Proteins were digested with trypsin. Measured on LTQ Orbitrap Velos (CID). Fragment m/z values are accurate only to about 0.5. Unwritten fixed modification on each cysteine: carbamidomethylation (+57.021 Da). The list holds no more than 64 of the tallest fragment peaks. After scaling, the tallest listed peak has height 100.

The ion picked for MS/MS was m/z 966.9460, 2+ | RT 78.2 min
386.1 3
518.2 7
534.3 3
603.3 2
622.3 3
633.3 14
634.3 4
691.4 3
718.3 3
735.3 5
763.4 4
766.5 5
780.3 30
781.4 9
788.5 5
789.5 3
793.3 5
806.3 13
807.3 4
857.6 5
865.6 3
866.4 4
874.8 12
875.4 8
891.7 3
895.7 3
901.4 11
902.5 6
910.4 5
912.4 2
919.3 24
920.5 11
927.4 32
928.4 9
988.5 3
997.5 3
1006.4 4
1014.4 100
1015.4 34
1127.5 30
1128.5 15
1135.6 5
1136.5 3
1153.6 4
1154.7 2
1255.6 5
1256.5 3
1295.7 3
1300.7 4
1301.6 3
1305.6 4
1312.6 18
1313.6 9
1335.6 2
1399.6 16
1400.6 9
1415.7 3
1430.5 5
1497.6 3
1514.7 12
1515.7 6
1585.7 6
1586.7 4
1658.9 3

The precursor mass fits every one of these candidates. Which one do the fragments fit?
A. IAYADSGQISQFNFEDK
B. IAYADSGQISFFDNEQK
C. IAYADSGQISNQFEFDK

Option: B; peptide: IAYADSGQISFFDNEQK. Ion matches (b and y): 15 for A, 22 for B and 15 for C.

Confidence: 90%
Interpreted peaks: 386.1 is y_3-H2O+, 518.2 is y_4+, 534.3 is b_5+, 603.3 is b_6-H2O+, 633.3 is y_5+, 634.3 is y_5+ iso1, 763.4 is y_6-NH3+, 780.3 is y_6+, 781.4 is y_6+ iso1, 806.3 is b_8+, 807.3 is b_8+ iso1, 874.8 is y_15++, 901.4 is b_9-H2O+, 919.3 is b_9+, 920.5 is b_9+ iso1, 927.4 is y_7+, 928.4 is y_7+ iso1, 988.5 is b_10-H2O+, 1006.4 is b_10+, 1014.4 is y_8+, 1015.4 is y_8+ iso1, 1127.5 is y_9+, 1128.5 is y_9+ iso1, 1135.6 is b_11-H2O+, 1153.6 is b_11+, 1154.7 is b_11+ iso1, 1255.6 is y_10+, 1256.5 is y_10+ iso1, 1300.7 is b_12+, 1301.6 is b_12+ iso1, 1312.6 is y_11+, 1313.6 is y_11+ iso1, 1399.6 is y_12+, 1400.6 is y_12+ iso1, 1415.7 is b_13+, 1497.6 is y_13-NH3+, 1514.7 is y_13+, 1515.7 is y_13+ iso1, 1585.7 is y_14+, 1586.7 is y_14+ iso1